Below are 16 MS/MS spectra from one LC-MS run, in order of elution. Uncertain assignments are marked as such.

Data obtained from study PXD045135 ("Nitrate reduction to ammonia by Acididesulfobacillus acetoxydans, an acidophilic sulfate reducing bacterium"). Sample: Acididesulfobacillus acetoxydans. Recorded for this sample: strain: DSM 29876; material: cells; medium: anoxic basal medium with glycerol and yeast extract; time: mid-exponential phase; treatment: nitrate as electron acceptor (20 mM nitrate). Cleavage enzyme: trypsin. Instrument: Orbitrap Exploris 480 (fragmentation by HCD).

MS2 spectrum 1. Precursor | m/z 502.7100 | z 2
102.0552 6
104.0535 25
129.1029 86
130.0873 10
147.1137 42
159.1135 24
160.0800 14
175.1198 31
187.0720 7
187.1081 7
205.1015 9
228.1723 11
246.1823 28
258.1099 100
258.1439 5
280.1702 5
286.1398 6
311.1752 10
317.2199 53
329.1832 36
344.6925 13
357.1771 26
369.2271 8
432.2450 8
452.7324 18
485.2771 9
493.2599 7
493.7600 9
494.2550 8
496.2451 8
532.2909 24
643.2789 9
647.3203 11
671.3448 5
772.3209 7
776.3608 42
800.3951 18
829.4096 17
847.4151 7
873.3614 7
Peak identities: [(496.2451, "y4"), (643.2789, "y5 +M[+15.9949]"), (772.3209, "y6 +E"), (873.3614, "y7 +T"), (187.0720, "y2-H2O"), (205.1015, "a2"), (102.0552, "immonium E"), (104.0535, "immonium M")]
Top hit: MTEM[+15.9949]KYGE
Match confidence: 90%
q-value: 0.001
From protein: Pyruvate:ferredoxin oxidoreductase (DEACI_1060, A0A8S0XVN2)
Stretches of unproven order: K5-E8
Likely also present: VKEDYPPR, 2+, precursor 502.27. Ions: y1 175.1198, b2 228.1723, y3 369.2271, y4 532.2909, y6 776.3608, b7 829.4096

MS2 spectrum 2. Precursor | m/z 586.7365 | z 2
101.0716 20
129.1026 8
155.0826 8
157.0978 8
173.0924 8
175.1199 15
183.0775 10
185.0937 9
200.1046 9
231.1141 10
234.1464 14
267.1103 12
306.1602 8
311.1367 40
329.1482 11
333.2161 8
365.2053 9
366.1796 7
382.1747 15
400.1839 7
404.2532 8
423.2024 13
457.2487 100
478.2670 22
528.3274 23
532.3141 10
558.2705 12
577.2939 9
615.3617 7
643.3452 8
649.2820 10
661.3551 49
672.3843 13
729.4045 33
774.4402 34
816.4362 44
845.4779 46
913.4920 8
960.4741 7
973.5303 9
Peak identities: [(175.1199, "y1 +R"), (306.1602, "y2 +M"), (649.2820, "y5 +PMD"), (101.0716, "immonium Q")]
Top hit: M[+15.9949]QM[+15.9949]TPMDMR
Match confidence: 80%
Likely also present: EAQAIEQAVSK, 2+, precursor 587.31. Ions: y2 234.1464, b3 329.1482, y3 333.2161, b4 400.1839, y4 404.2532, y6 661.3551, y7 774.4402, y8 845.4779, y9 973.5303

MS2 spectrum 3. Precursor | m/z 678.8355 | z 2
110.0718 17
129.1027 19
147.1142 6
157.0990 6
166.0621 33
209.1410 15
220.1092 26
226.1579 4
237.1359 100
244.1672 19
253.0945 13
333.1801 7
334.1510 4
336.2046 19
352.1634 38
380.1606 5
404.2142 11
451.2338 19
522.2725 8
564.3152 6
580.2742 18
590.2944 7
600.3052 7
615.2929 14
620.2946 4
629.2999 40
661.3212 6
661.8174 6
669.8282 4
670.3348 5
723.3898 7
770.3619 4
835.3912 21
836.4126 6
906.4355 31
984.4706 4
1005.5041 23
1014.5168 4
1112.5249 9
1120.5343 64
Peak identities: [(147.1142, "y1 +K"), (333.1801, "y3 +GE"), (404.2142, "y4 +A"), (590.2944, "y5 +W"), (835.3912, "y8 +GTS"), (906.4355, "y9 +A"), (1005.5041, "y10 +V"), (1120.5343, "y11 +D"), (629.2999, "y12++ +H"), (237.1359, "b2 +VH"), (352.1634, "b3 +D"), (451.2338, "b4 +V"), (522.2725, "b5 +A"), (129.1027, "y1-H2O"), (620.2946, "y12-H2O++"), (334.1510, "b3-H2O"), (209.1410, "a2"), (669.8282, "prec-H2O++"), (253.0945, "int HD"), (110.0718, "immonium H"), (670.3348, "prec-H2O++ isotope")]
Top hit: VHDVAGTSWAGEK
Match confidence: 99%
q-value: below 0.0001
From protein: Peptidase M20 (DEACI_2438, A0A8S0X5M1)
Stretches of unproven order: G6-S8, G11-E12

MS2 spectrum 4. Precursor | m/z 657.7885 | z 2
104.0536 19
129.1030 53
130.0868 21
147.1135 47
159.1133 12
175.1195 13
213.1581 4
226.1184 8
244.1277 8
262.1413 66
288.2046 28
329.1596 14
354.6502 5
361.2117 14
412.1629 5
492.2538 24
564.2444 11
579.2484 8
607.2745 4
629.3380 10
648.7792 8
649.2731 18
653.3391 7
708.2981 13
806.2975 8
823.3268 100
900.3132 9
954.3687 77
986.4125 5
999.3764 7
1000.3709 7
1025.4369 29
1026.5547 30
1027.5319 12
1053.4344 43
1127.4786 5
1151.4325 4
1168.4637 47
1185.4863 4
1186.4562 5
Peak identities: [(147.1135, "y1 +K"), (262.1413, "y2 +D"), (361.2117, "y3 +V"), (492.2538, "y4 +M"), (607.2745, "y5 +D"), (986.4125, "y8 +SYE"), (329.1596, "b3 +RGD"), (579.2484, "b5 +SY"), (708.2981, "b6 +E"), (354.6502, "b6++"), (823.3268, "b7 +D"), (412.1629, "b7++"), (954.3687, "b8 +M"), (1053.4344, "b9 +V"), (1168.4637, "b10 +D"), (129.1030, "y1-H2O"), (130.0868, "y1-NH3"), (244.1277, "y2-H2O"), (806.2975, "b7-NH3"), (1151.4325, "b10-NH3"), (1025.4369, "a9"), (648.7792, "prec-H2O++"), (649.2731, "prec-NH3++"), (104.0536, "immonium M")]
Top hit: RGDSYEDMVDK
Match confidence: 99%
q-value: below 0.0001
From protein: Protein-export membrane protein SecF (secF, A0A8S0WG93)
Stretches of unproven order: R1-D3, S4-Y5

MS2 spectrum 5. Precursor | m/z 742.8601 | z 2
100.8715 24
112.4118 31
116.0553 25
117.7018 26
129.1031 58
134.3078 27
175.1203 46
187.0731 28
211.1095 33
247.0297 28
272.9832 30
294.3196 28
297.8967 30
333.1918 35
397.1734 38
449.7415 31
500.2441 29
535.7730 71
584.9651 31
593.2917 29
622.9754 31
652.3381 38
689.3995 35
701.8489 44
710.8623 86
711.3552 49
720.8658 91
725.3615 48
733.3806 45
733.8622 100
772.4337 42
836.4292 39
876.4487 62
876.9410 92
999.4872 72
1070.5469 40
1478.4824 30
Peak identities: [(175.1203, "y1 +R"), (333.1918, "y3 +SA"), (689.3995, "y6 +EKV"), (836.4292, "y7 +M[+15.9949]"), (999.4872, "y8 +Y"), (500.2441, "y8++"), (1070.5469, "y9 +A"), (535.7730, "y9++"), (593.2917, "y10++ +D"), (187.0731, "b2 +EG"), (772.4337, "y7-CH4SO"), (397.1734, "b4-H2O"), (710.8623, "prec-CH4SO++"), (733.8622, "prec-H2O++")]
Top hit: EGLDAYM[+15.9949]EKVSAR
Match confidence: 99%
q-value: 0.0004
From protein: Methylthioribose-1-phosphate isomerase (mtnA, A0A8S0X6P2)
Stretches of unproven order: E1-G2, E8-V10, S11-A12

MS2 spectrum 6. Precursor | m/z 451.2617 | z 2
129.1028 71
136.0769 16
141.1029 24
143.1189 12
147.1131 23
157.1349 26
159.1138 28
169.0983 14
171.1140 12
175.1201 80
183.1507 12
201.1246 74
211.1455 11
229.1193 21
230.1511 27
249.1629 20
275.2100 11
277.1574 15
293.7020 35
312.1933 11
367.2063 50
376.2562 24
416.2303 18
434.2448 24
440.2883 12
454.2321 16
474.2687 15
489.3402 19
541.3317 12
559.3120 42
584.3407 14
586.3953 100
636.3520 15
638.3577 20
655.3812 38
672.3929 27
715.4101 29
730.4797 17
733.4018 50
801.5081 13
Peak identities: [(175.1201, "y1 +R"), (474.2687, "y4 +AID"), (715.4101, "y6 +LQ"), (169.0983, "b2-H2O"), (159.1138, "a2")]
Top hit: SVLQAIDR
Match confidence: 70%
Also possible: DILPESVK with an M+1 precursor, 5%
More than one peptide fits the precursor and some of the fragments.
Likely also present: ALKDLNLPLTKK, 3+, precursor 451.96. Ions: y1 147.1131, y2 275.2100, y3 376.2562, y4 489.3402, b5 541.3317, y5 586.3953, b6 655.3812

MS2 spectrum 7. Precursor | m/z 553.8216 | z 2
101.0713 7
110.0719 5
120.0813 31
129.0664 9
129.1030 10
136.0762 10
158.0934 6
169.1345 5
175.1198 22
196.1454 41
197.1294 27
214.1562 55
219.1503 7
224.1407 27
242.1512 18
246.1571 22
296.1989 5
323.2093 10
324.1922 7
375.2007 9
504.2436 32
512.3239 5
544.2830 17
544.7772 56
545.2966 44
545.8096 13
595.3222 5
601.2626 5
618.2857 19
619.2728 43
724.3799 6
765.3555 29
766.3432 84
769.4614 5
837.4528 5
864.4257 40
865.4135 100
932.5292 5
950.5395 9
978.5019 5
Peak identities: [(175.1198, "y1 +R"), (595.3222, "y5"), (837.4528, "y7 +IE"), (950.5395, "y8 +L"), (512.3239, "b4"), (769.4614, "b7 +IGS"), (932.5292, "b8 +Y"), (158.0934, "y1-NH3"), (136.0762, "immonium Y")]
Top hit: RLIEIGSYR
Match confidence: 90%
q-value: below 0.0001
From protein: Small ribosomal subunit protein uS13 (rpsM, A0A8S0Y203)
Stretches of unproven order: I3-E4, I5-S7
Likely also present: QIVFNEEAR, 2+, precursor 553.28. Ions: b2 242.1512, y2 246.1571, y3 375.2007, y4 504.2436, y5 618.2857, y6 765.3555, y7 864.4257

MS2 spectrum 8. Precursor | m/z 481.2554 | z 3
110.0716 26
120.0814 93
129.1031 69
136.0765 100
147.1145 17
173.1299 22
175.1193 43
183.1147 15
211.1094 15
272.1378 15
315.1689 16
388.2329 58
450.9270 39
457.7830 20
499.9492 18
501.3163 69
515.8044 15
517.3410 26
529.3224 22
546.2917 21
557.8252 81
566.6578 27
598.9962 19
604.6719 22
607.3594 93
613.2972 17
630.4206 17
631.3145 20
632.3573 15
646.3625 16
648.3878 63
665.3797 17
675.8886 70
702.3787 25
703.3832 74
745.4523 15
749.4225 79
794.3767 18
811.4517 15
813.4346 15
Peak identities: [(175.1193, "y1 +R"), (388.2329, "y3 +VN"), (501.3163, "y4 +I"), (648.3878, "y5 +F"), (811.4517, "y6 +Y"), (631.3145, "b6"), (794.3767, "b7 +Y"), (272.1378, "y2-NH3"), (613.2972, "b6-H2O"), (120.0814, "immonium F"), (136.0765, "immonium Y")]
Top hit: KNADTTYFIVNR
Match confidence: 90%
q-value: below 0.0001
From protein: Aminodeoxyfutalosine synthase (mqnE, A0A8S0WGB4)
Stretches of unproven order: K1-T6, V10-N11

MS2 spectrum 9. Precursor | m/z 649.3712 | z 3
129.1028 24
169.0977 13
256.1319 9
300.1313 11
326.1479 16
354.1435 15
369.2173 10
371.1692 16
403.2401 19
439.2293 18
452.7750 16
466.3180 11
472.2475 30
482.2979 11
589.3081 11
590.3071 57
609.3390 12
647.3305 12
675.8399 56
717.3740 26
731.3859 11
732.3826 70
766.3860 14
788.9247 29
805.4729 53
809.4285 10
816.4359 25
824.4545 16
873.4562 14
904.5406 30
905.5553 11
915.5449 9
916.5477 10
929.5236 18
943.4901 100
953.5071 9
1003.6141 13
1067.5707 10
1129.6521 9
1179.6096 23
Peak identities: [(943.4901, "y8"), (472.2475, "y8++"), (466.3180, "b4"), (805.4729, "b8"), (403.2401, "b8++"), (904.5406, "b9 +V"), (452.7750, "b9++"), (1003.6141, "b10 +V"), (732.3826, "y14-NH3++"), (788.9247, "y15-NH3++"), (439.2293, "int PGANV")]
Top hit: RPVLPGANVVPEGDELKR
Match confidence: 60%
Likely also present: AGGNAIIGNPEESKYGLTR, 3+, precursor 649.67. Ions: b4 300.1313, b5 371.1692, y5 609.3390, y8 953.5071, y10 1179.6096

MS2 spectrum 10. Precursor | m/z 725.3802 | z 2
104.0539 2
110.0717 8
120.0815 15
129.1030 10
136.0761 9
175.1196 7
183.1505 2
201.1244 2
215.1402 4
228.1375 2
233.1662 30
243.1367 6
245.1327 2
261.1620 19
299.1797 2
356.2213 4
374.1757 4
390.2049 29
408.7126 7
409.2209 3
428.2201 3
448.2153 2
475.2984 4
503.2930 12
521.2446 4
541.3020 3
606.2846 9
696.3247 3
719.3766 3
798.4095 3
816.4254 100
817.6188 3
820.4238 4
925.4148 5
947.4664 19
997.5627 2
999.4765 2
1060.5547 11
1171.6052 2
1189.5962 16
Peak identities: [(175.1196, "y1 +R"), (448.2153, "y4 +GSE"), (606.2846, "y6 +GT"), (719.3766, "y7 +I"), (816.4254, "y8 +P"), (408.7126, "y8++"), (947.4664, "y9 +M"), (1060.5547, "y10 +L"), (1189.5962, "y11 +E"), (261.1620, "b2 +FI"), (390.2049, "b3 +E"), (503.2930, "b4 +L"), (374.1757, "y3-NH3"), (798.4095, "y8-H2O"), (233.1662, "a2"), (215.1402, "int IE-CO"), (243.1367, "int IE"), (245.1327, "int LM"), (356.2213, "int IEL"), (104.0539, "immonium M"), (120.0815, "immonium F")]
Top hit: FIELMPIGTGSER
Match confidence: 99%
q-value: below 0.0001
From protein: GTP 3',8-cyclase (moaA, A0A8S0X4F2)
Stretches of unproven order: F1-I2, G8-T9, G10-E12

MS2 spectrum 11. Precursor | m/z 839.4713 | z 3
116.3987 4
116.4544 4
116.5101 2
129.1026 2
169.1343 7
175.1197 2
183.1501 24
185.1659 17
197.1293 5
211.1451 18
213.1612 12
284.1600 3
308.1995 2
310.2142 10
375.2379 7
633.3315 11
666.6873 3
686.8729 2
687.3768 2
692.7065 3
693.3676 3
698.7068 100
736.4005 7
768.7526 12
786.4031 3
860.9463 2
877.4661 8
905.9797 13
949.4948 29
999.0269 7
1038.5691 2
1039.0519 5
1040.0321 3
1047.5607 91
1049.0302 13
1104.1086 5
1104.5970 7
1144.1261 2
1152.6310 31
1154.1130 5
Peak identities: [(175.1197, "y1 +R"), (375.2379, "y3 +LS"), (686.8729, "y13++"), (877.4661, "y16++ +PFH"), (905.9797, "y17++ +G"), (949.4948, "y18++ +S"), (999.0269, "y19++ +V"), (1047.5607, "y20++ +P"), (1104.1086, "y21++ +L"), (736.4005, "y21+++"), (1152.6310, "y22++ +P"), (768.7526, "y22+++"), (213.1612, "b2 +VI"), (310.2142, "b3 +P"), (1039.0519, "y20-NH3++"), (1144.1261, "y22-NH3++"), (185.1659, "a2"), (169.1343, "int PV-CO"), (183.1501, "int IP-CO"), (197.1293, "int PV"), (211.1451, "int IP"), (284.1600, "int PVS"), (308.1995, "int PLP"), (687.3768, "y13++ isotope")]
Top hit: VIPLPVSGPFHSVLMRPAAGDLSR
Match confidence: 90%
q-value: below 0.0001
From protein: Malonyl CoA-acyl carrier protein transacylase (DEACI_0863, A0A8S0W501)
Stretches of unproven order: V1-I2, P9-H11, S12-D21, L22-S23

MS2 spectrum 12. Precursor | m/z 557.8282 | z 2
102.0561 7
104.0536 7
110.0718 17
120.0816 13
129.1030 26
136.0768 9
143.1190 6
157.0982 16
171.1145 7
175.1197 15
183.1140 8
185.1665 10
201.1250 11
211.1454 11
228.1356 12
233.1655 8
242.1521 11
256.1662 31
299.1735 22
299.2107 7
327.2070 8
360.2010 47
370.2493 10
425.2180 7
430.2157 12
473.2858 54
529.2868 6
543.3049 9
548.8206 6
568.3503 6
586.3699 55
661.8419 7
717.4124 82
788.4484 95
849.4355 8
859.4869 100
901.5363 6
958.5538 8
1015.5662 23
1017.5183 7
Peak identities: [(175.1197, "y1 +R"), (360.2010, "y4 +GAG"), (473.2858, "y5 +L"), (586.3699, "y6 +L"), (717.4124, "y7 +M"), (788.4484, "y8 +A"), (859.4869, "y9 +A"), (958.5538, "y10 +V"), (157.0982, "b2 +VG"), (256.1662, "b3 +V"), (327.2070, "b4 +A"), (529.2868, "b6 +AM"), (129.1030, "a2"), (299.2107, "a4"), (548.8206, "prec-H2O++"), (143.1190, "int VA-CO"), (171.1145, "int VA"), (228.1356, "int GVA"), (242.1521, "int VAA"), (299.1735, "int GVAA"), (104.0536, "immonium M")]
Top hit: VGVAAMLLGAGR
Match confidence: 99%
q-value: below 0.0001
From protein: Pyrimidine-nucleoside phosphorylase (DEACI_1291, A0A8S0W2D9)
Stretches of unproven order: V1-G2, G9-G11

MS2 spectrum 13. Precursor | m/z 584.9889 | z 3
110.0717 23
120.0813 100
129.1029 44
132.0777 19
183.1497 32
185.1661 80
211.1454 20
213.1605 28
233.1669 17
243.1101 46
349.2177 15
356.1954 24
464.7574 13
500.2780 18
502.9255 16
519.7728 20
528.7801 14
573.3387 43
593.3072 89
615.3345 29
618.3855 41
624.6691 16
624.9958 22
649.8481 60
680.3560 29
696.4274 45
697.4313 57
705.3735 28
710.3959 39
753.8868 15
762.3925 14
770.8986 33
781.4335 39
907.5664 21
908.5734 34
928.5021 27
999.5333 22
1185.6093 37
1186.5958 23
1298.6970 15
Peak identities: [(573.3387, "y5"), (710.3959, "y6 +H"), (781.4335, "y7 +A"), (928.5021, "y8 +F"), (464.7574, "y8++"), (999.5333, "y9 +A"), (500.2780, "y9++"), (1185.6093, "y11 +GE"), (593.3072, "y11++"), (1298.6970, "y12 +L"), (649.8481, "y12++"), (770.8986, "y14++ +NQ"), (213.1605, "b2 +VL"), (762.3925, "y14-NH3++"), (185.1661, "a2"), (243.1101, "int NQ"), (356.1954, "int LNQ"), (110.0717, "immonium H"), (120.0813, "immonium F")]
Top hit: VLNQLGEAFAHGVLRE
Match confidence: 99%
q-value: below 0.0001
From protein: Metallo-beta-lactamase superfamily (DEACI_1903, A0A8S0W7X5)
Stretches of unproven order: V1-L2, N3-Q4, G6-E7, G12-E16

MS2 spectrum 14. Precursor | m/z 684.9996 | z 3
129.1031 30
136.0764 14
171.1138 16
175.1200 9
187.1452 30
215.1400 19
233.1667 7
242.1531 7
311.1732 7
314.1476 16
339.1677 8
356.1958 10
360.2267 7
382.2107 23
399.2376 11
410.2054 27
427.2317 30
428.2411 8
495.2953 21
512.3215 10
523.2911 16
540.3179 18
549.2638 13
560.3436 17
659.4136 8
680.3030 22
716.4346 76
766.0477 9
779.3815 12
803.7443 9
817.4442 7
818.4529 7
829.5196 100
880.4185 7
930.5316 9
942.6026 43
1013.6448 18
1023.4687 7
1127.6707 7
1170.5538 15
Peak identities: [(175.1200, "y1 +R"), (549.2638, "y5"), (680.3030, "y6 +M"), (779.3815, "y7 +V"), (880.4185, "y8 +T"), (233.1667, "a2"), (136.0764, "immonium Y")]
Top hit: FITNSGYAGVYTVMASTDR
Match confidence: 90%
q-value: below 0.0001
From protein: Acyl-CoA dehydrogenase (DEACI_1116, A0A8S0VW80)
Stretches of unproven order: F1-Y11, A15-D18
Likely also present: LGANAILGVSLAAAK, 2+, precursor 684.92. Ions: b2 171.1138, b4 356.1958, y4 360.2267, b5 427.2317, b6 540.3179, y6 560.3436, y7 659.4136, y8 716.4346, y9 829.5196, y10 942.6026

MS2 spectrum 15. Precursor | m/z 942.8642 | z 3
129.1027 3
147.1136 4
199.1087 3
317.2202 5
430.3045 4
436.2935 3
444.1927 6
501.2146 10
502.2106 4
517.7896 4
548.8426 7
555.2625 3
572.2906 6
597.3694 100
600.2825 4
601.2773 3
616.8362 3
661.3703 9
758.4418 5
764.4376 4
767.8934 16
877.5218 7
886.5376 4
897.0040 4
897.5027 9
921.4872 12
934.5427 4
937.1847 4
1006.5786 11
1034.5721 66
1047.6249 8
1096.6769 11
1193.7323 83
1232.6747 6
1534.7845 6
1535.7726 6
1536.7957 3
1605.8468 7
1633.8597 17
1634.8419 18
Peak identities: [(147.1136, "y1 +K"), (317.2202, "y3 +GL"), (430.3045, "y4 +I"), (758.4418, "y7 +AQE"), (886.5376, "y8 +K"), (1096.6769, "y10 +PL"), (548.8426, "y10++"), (1193.7323, "y11 +P"), (597.3694, "y11++"), (897.0040, "y17++"), (661.3703, "b5"), (921.4872, "b7 +PY"), (1034.5721, "b8 +I"), (517.7896, "b8++"), (1232.6747, "b10 +PT"), (616.8362, "b10++"), (1534.7845, "b13 +MNG"), (767.8934, "b13++"), (1633.8597, "b14 +V"), (129.1027, "y1-H2O"), (1006.5786, "a8"), (1605.8468, "a14"), (937.1847, "prec-NH3+++"), (199.1087, "int PT"), (436.2935, "int PPLK"), (444.1927, "int PTMN"), (501.2146, "int PTMNG"), (600.2825, "int PTMNGV"), (897.5027, "y17++ isotope")]
Top hit: YVRLEPYIPTMNGVPPLKAQEIGLK
Match confidence: 99%
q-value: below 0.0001
From protein: 2Fe-2S ferredoxin-type iron-sulfur binding domain protein (DEACI_1302, A0A8S0WPD4)
Stretches of unproven order: Y1-E5, P6-Y7, P9-T10, M11-G13, P16-L17, A19-E21, G23-L24

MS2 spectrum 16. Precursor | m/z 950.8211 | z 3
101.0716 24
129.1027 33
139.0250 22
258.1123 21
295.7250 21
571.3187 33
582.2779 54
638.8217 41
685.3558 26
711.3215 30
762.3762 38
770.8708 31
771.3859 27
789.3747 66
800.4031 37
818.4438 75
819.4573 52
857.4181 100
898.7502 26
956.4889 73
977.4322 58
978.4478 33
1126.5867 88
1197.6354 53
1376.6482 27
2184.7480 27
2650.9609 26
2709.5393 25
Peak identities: [(571.3187, "y5"), (685.3558, "y6 +N"), (800.4031, "y7 +D"), (857.4181, "y8 +G"), (956.4889, "y9 +V"), (1126.5867, "y11 +GI"), (1197.6354, "y12 +A"), (711.3215, "b5"), (582.2779, "b9++"), (638.8217, "b10++ +L"), (770.8708, "b12++ +YT"), (762.3762, "b12-NH3++"), (101.0716, "immonium Q")]
Top hit: EFRYDPIQNLYTIAGIVGDNPTPTR
Match confidence: 90%
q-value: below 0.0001
From protein: Lantibiotic protection ABC super ATP binding cassette transporter (DEACI_0115, A0A8S0W648)
Stretches of unproven order: E1-D5, P6-N9, Y11-T12, G15-I16, P21-R25